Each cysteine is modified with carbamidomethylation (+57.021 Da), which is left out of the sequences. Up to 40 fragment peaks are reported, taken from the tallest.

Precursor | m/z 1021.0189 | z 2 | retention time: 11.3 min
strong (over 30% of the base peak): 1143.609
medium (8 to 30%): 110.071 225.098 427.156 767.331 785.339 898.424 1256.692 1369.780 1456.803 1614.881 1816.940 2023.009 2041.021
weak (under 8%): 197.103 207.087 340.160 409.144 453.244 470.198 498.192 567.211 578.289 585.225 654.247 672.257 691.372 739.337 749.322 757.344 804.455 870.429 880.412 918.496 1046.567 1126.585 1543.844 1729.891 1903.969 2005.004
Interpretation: HSSDASSLLPQNILSQTSR
Confidence: 99%
Mods: none | Chemical formula: C84H141N27O32 | Calculated mass: 2040.0236 Da | Mass error: -0.2 ppm | Cleavages seen: 14 of 18 | Precursor neutral mass: 2040.023 Da | Residues whose order the peaks leave open: S15-R19
Identified fragments: 110.071 -> imm(H), 197.103 -> a2, 207.087 -> b2-H2O, 225.098 -> b2, 340.160 -> PQN internal, 409.144 -> b4-H2O, 427.156 -> b4, 453.244 -> LPQN internal, 470.198 -> a5, 498.192 -> b5, 567.211 -> b6-H2O, 578.289 -> y5, 585.225 -> b6, 654.247 -> b7-H2O, 672.257 -> b7, 691.372 -> y6, 757.344 -> a8, 767.331 -> b8-H2O, 785.339 -> b8, 804.455 -> y7, 870.429 -> a9, 880.412 -> b9-H2O, 898.424 -> b9, 918.496 -> y8, 1046.567 -> y9, 1126.585 -> y10-NH3, 1143.609 -> y10, 1256.692 -> y11, 1369.780 -> y12, 1456.803 -> y13, 1543.844 -> y14, 1614.881 -> y15, 1729.891 -> y16, 1816.940 -> y17, 1903.969 -> y18, 2041.021 -> precursor

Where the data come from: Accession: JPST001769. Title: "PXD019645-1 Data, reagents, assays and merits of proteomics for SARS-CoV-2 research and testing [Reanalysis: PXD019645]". Enzyme: trypsin. Measurements were performed with Orbitrap Fusion Lumos as the instrument.